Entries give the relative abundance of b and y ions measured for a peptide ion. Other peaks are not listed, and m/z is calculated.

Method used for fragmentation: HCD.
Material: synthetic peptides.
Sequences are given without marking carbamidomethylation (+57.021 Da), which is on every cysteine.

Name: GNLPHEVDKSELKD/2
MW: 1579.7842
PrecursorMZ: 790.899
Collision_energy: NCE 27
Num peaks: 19
172.072 238 b2
262.140 211 y2
285.156 89 b3
375.224 144 y3
519.267 96 b5
600.299 149 y10(2+)
648.825 999 y11(2+)
660.333 161 b12(2+)
705.367 171 y12(2+)
719.393 143 y6
724.381 760 b13(2+)
747.378 303 b7
834.420 94 y7
862.405 179 b8
1062.531 102 y9
1199.590 134 y10
1206.575 131 b11
1296.643 220 y11
1319.659 227 b12

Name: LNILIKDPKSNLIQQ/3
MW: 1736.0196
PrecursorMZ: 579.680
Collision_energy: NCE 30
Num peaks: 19
147.076 999 y1
228.134 949 b2
275.135 189 y2
341.218 619 b3
454.302 305 b4
464.267 92 y8(2+)
561.848 31 b10(2+)
567.386 74 b5
585.828 47 y10(2+)
618.869 81 b11(2+)
675.411 118 b12(2+)
698.912 39 y12(2+)
731.953 74 b13(2+)
755.454 64 y13(2+)
795.983 82 b14(2+)
810.508 249 b7
927.526 33 y8
1122.688 193 b10
1170.648 20 y10

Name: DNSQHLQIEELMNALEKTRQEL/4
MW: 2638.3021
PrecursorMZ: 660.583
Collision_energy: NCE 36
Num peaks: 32
132.102 226 y1
230.077 630 b2
348.159 194 b6(2+)
387.727 97 y6(2+)
389.203 49 y3
412.188 189 b7(2+)
452.248 48 y7(2+)
468.730 52 b8(2+)
508.790 157 y8(2+)
544.309 256 y9(2+)
545.304 192 y4
582.227 146 b5
601.330 543 y10(2+)
646.352 315 y5
666.851 928 y11(2+)
695.311 240 b6
723.393 692 y12(2+)
732.388 241 y18(3+)
774.447 318 y6
787.914 999 y13(2+)
804.085 298 y20(3+)
823.369 469 b7
852.435 893 y14(2+)
903.489 363 y7
908.977 310 y15(2+)
936.453 134 b8
973.007 122 y16(2+)
1016.573 173 y8
1029.549 94 y17(2+)
1087.611 98 y9
1194.539 46 b10
1201.654 139 y10

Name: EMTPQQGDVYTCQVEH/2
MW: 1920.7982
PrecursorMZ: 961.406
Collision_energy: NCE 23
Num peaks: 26
156.077 46 y1
261.090 26 b2
285.119 36 y2
362.138 22 b3
384.188 25 y3
512.246 22 y4
587.249 13 b5
668.285 6 y11(2+)
672.277 42 y5
715.308 27 b6
732.315 15 y12(2+)
772.329 97 b7
773.325 90 y6
780.841 999 y13(2+)
831.365 244 y14(2+)
887.356 8 b8
896.885 4 y15(2+)
936.388 121 y7
986.425 16 b9
1035.456 53 y8
1149.488 11 b10
1150.483 35 y9
1207.505 136 y10
1335.563 47 y11
1463.622 4 y12
1560.675 40 y13

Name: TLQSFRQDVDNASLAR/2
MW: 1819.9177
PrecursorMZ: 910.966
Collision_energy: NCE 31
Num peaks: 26
175.119 482 y1
215.139 92 b2
246.156 85 y2
343.198 75 b3
359.240 40 y3
446.272 73 y4
517.309 75 y5
631.352 999 y6
652.815 31 b11(2+)
688.334 73 b12(2+)
696.355 56 y12(2+)
731.850 37 b13(2+)
733.399 114 b6
739.871 57 y13(2+)
746.379 107 y7
803.900 38 y14(2+)
845.448 466 y8
861.458 55 b7
960.474 127 y9
976.485 383 b8
1075.553 52 b9
1088.533 134 y10
1190.580 549 b10
1375.660 65 b12
1462.692 92 b13
1646.813 52 b15

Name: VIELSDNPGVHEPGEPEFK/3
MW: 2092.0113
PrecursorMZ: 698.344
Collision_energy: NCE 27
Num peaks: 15
147.113 592 y1
213.160 999 b2
294.181 279 y2
342.202 533 b3
520.277 472 y4
613.296 116 y11(2+)
661.822 513 y12(2+)
718.844 165 y13(2+)
776.357 302 y14(2+)
803.393 410 y7
819.873 563 y15(2+)
876.415 420 y16(2+)
932.436 364 y8
940.937 801 y17(2+)
1069.495 250 y9

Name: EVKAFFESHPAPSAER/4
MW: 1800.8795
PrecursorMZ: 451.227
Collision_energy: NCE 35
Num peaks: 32
175.119 446 y1
188.103 18 y3(2+)
229.118 11 b2
280.145 246 y5(2+)
304.162 248 y2
315.664 6 y6(2+)
359.178 7 b9(3+)
364.190 85 y7(2+)
375.199 499 y3
415.208 12 b11(3+)
428.250 50 b4
432.720 128 y8(2+)
462.231 620 y4
476.236 94 y9(2+)
500.249 5 b14(3+)
525.263 12 y14(3+)
538.264 21 b9(2+)
540.757 116 y10(2+)
543.263 17 b15(3+)
559.283 674 y5
575.319 31 b5
614.291 110 y11(2+)
622.309 17 b11(2+)
630.321 104 y6
687.826 10 y12(2+)
722.387 5 b6
723.344 20 y13(2+)
727.373 999 y7
864.432 14 y8
938.462 5 b8
951.464 17 y9
1075.521 5 b9

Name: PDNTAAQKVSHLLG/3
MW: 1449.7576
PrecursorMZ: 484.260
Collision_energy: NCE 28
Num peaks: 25
189.123 314 y2
213.087 137 b2
302.207 48 y3
313.187 17 y6(2+)
327.130 91 b3
377.235 19 y7(2+)
428.178 83 b4
439.266 38 y4
463.241 19 b9(2+)
476.782 17 y9(2+)
499.215 115 b5
506.757 12 b10(2+)
526.298 69 y5
562.825 26 y11(2+)
570.252 68 b6
575.286 999 b11(2+)
625.367 81 y6
631.828 442 b12(2+)
677.360 236 y13(2+)
698.310 40 b7
753.462 91 y7
881.520 22 y8
952.557 26 y9
1012.506 15 b10
1023.595 16 y10

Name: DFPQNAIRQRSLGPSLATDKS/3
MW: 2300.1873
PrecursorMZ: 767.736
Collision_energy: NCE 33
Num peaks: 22
106.050 31 y1
175.090 31 y3(2+)
234.145 298 y2
263.103 70 b2
349.172 104 y3
450.219 79 y4
521.257 38 y5
613.823 27 b10(2+)
657.339 22 b11(2+)
680.365 203 y13(2+)
713.881 22 b12(2+)
742.392 43 b13(2+)
758.416 34 y14(2+)
790.918 30 b14(2+)
834.434 173 b15(2+)
890.976 240 b16(2+)
926.495 440 b17(2+)
971.527 17 y18(2+)
977.019 606 b18(2+)
1020.053 201 y19(2+)
1034.532 999 b19(2+)
1075.563 18 y11

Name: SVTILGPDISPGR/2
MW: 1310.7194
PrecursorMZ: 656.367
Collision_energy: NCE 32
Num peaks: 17
175.119 8 y1
187.108 117 b2
288.155 234 b3
329.193 65 y3
371.198 82 y7(2+)
399.709 22 y8(2+)
401.239 97 b4
416.225 89 y4
456.251 37 y9(2+)
514.324 25 b5
529.309 213 y5
644.336 31 y6
741.389 361 y7
798.410 999 y8
911.495 558 y9
1024.579 75 y10
1125.626 100 y11

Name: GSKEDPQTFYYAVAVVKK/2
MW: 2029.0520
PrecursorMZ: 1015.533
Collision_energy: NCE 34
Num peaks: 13
147.113 149 y1
273.156 128 b3
275.208 488 y2
374.276 319 y3
402.198 373 b4
473.345 100 y4
517.225 999 b5
544.382 214 y5
643.450 95 y6
714.487 192 y7
843.384 109 b8
1187.682 89 y10
1513.841 183 y13

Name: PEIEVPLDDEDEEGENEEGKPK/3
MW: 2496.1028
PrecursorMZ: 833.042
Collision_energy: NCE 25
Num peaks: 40
147.113 14 y1
227.103 453 b2
244.166 163 y2
340.187 209 b3
372.261 7 y3
401.209 13 y7(2+)
429.282 42 y4
465.730 7 y8(2+)
469.229 305 b4
494.241 34 y9(2+)
558.325 25 y5
558.762 18 y10(2+)
568.298 375 b5
623.283 29 y11(2+)
665.350 15 b6
680.797 23 y12(2+)
687.367 16 y6
745.318 36 y13(2+)
778.435 14 b7
801.410 50 y7
802.832 30 y14(2+)
860.345 25 y15(2+)
893.461 18 b8
916.887 21 y16(2+)
930.453 17 y8
965.413 999 y17(2+)
987.474 77 y9
1014.948 188 y18(2+)
1079.469 119 y19(2+)
1116.517 39 y10
1127.479 10 b20(2+)
1136.011 197 y20(2+)
1200.532 53 y21(2+)
1245.559 22 y11
1252.558 13 b11
1360.586 21 y12
1381.601 11 b12
1489.629 11 y13
1604.656 10 y14
1719.683 8 y15

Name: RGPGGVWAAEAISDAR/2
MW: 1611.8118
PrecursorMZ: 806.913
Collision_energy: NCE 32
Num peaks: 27
175.119 146 y1
214.130 9 b2
246.156 999 y2
361.183 10 y3
368.204 10 b4
426.727 16 b9(2+)
448.215 13 y4
491.249 37 b10(2+)
524.294 13 b6
526.767 35 b11(2+)
583.309 19 b12(2+)
632.336 78 y6
710.373 21 b7
728.863 9 y15(2+)
781.410 27 b8
832.416 25 y8
852.448 29 b9
903.453 17 y9
981.490 103 b10
1052.527 68 b11
1089.532 36 y10
1165.611 47 b12
1252.643 15 b13
1367.670 587 b14
1399.696 25 y14
1438.707 31 b15
1456.718 81 y15